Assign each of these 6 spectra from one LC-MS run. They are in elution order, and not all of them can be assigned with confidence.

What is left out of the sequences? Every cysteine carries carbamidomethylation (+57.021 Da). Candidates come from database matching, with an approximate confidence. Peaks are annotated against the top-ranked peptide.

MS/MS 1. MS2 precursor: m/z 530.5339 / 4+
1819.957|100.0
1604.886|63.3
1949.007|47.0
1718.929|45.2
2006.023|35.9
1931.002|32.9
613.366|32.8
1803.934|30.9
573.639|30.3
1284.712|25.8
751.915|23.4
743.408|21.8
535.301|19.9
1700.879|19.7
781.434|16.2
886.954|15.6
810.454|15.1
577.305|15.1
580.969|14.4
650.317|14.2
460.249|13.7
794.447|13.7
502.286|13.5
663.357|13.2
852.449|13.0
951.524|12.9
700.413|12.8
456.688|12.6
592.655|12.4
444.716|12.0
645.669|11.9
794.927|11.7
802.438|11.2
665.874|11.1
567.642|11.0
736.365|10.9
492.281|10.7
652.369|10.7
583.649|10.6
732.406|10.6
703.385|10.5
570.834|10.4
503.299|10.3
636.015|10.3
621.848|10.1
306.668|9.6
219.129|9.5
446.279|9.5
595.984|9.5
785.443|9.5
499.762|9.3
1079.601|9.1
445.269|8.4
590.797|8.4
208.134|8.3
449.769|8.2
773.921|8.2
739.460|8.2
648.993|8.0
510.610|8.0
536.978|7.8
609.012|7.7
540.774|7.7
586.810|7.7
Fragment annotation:
| m/z | ion |
|---|---|
| 492.281 | y8^2 |
| 751.915 | y12^2 |
| 802.438 | y13^2 |
| 535.301 | y13^3 |
| 1718.929 | y14 |
| 573.639 | y14^3 |
| 1819.957 | y15 |
| 1949.007 | y16 |
| 2006.023 | y17 |
| 648.993 | b17^3 |
| 1284.712 | y10-H2O |
| 743.408 | y12-NH3^2 |
| 1700.879 | y14-H2O |
| 1931.002 | y16-H2O |
Rank 1: LGETDTSLYRPALEELRR
P(correct): 0.90

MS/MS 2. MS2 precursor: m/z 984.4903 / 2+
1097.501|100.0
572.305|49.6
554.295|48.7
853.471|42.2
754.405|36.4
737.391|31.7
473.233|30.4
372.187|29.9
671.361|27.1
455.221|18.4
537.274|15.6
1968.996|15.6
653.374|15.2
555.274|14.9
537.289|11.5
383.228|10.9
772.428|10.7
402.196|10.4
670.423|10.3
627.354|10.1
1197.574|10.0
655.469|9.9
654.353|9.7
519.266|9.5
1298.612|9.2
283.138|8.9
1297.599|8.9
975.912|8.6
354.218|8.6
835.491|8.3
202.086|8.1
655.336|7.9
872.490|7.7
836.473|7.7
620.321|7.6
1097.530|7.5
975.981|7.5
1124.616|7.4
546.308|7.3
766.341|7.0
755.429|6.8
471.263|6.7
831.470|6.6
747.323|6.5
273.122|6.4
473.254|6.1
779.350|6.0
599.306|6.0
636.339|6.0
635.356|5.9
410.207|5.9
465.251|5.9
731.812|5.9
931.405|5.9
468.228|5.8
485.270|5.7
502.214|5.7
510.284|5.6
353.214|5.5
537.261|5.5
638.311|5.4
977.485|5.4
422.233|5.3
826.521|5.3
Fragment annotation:
| m/z | ion |
|---|---|
| 766.341 | y6 |
| 1097.501 | y9 |
| 1297.599 | y11 |
| 402.196 | b4 |
| 473.233 | b5 |
| 572.305 | b6 |
| 671.361 | b7 |
| 772.428 | b8 |
| 455.221 | b5-H2O |
| 554.295 | b6-H2O |
| 555.274 | b6-NH3 |
| 653.374 | b7-H2O |
| 654.353 | b7-NH3 |
| 754.405 | b8-H2O |
| 853.471 | b9-H2O |
| 975.981 | prec-NH3^2 |
| 372.187 | int. VSNA |
| 1298.612 | y11 iso1 |
Rank 1: TVSNAVVTVPAYFNDSQR
P(correct): 0.90

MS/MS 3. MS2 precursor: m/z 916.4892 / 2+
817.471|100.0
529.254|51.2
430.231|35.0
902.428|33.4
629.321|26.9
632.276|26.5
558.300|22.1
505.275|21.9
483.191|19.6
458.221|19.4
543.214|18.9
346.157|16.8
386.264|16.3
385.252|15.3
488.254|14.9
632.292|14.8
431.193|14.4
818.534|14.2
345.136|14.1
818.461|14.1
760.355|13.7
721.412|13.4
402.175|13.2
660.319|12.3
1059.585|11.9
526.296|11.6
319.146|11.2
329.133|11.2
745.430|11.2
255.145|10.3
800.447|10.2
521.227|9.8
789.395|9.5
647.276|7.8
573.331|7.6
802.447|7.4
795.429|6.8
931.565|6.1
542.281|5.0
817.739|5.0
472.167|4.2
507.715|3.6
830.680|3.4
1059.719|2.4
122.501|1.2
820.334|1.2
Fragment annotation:
| m/z | ion |
|---|---|
| 385.252 | y3 |
| 817.471 | y7 |
| 1059.585 | y9 |
| 345.136 | b4 |
| 458.221 | b5 |
| 529.254 | b6 |
| 902.428 | b9 |
| 505.275 | y4-NH3 |
| 800.447 | y7-NH3 |
| 431.193 | int. DIAM |
Rank 1: AASDIAMIELPPTHPIR
P(correct): 0.90

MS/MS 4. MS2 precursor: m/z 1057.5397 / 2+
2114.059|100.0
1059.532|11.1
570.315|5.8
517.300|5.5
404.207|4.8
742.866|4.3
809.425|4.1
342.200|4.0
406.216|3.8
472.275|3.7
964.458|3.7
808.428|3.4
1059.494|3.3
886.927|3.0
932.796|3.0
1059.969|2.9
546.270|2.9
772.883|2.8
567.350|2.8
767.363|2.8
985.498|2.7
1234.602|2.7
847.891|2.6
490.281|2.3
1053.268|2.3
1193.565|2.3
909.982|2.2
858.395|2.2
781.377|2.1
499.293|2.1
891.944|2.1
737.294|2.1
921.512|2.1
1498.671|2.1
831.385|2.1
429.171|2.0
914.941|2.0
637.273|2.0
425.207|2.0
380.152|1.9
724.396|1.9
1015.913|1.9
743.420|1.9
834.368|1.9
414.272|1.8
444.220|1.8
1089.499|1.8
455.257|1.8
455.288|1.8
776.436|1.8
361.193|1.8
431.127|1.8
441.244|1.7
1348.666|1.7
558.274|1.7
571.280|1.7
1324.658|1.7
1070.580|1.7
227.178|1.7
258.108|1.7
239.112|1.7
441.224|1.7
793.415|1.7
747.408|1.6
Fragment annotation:
| m/z | ion |
|---|---|
| 404.207 | y4 |
| 517.300 | y5 |
| 1193.565 | y12 |
| 772.883 | y15^2 |
| 886.927 | y17^2 |
| 342.200 | b3 |
| 455.288 | b4 |
| 570.315 | b5 |
| 808.428 | b7 |
| 921.512 | b8 |
| 499.293 | y5-H2O |
| 2114.059 | prec |
Rank 1: IVEIDTHIGCAMSGLIADAK
P(correct): 0.90

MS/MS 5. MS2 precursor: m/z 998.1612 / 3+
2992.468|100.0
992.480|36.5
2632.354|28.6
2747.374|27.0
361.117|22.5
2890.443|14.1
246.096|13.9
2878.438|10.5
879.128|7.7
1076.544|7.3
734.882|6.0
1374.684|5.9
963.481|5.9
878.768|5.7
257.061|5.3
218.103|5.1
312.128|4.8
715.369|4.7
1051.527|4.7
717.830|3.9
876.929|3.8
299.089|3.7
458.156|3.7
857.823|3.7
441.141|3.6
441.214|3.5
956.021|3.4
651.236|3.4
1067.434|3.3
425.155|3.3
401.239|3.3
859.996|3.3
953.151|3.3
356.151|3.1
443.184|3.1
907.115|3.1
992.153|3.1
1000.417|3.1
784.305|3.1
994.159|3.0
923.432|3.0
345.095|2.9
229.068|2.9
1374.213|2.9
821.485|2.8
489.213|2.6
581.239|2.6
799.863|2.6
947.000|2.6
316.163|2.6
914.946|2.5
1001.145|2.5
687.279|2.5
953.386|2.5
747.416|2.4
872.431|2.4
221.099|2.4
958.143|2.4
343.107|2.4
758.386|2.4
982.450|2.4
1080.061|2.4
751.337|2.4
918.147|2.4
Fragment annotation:
| m/z | ion |
|---|---|
| 2632.354 | y23 |
| 2747.374 | y24 |
| 1374.213 | y24^2 |
| 2878.438 | y25 |
| 361.117 | b3 |
| 316.163 | y2-NH3 |
| 229.068 | b2-NH3 |
| 343.107 | b3-H2O |
| 441.141 | b4-NH3 |
| 1067.434 | b10-NH3 |
| 992.153 | prec-H2O^3 |
| 992.480 | prec-NH3^3 |
| 2992.468 | prec |
| 443.184 | int. NDNV |
Rank 1: NMDPLNDNVATLLNQSTDKFVSELWK
P(correct): 0.60

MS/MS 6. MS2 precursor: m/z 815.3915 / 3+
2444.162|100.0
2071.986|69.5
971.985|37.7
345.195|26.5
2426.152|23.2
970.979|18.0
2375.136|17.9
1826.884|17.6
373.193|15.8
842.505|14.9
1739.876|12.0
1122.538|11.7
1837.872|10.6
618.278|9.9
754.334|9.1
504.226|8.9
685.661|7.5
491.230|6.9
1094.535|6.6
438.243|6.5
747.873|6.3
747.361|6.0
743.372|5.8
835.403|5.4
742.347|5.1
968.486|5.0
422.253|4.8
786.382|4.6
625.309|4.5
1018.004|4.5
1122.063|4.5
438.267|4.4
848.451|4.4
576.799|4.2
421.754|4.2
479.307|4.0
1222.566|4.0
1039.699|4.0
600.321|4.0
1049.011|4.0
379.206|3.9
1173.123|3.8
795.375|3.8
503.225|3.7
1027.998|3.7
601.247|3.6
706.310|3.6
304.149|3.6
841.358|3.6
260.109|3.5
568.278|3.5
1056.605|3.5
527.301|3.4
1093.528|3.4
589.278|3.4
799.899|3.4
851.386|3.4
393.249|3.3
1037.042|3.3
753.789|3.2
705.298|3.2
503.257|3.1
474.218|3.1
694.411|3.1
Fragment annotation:
| m/z | ion |
|---|---|
| 438.243 | y8^2 |
| 747.361 | y13^2 |
| 1739.876 | y15 |
| 1826.884 | y16 |
| 970.979 | y17^2 |
| 2071.986 | y18 |
| 260.109 | b3 |
| 373.193 | b4 |
| 504.226 | b5 |
| 618.278 | b6 |
| 705.298 | b7 |
| 1027.998 | y18-NH3^2 |
| 601.247 | b6-NH3 |
| 345.195 | a4 |
| 2444.162 | prec |
Rank 1: AMGIMNSFVNDIFERIAGESSR
P(correct): 0.90

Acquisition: The sample was digested using trypsin. Note that the instrument was timsTOF Pro.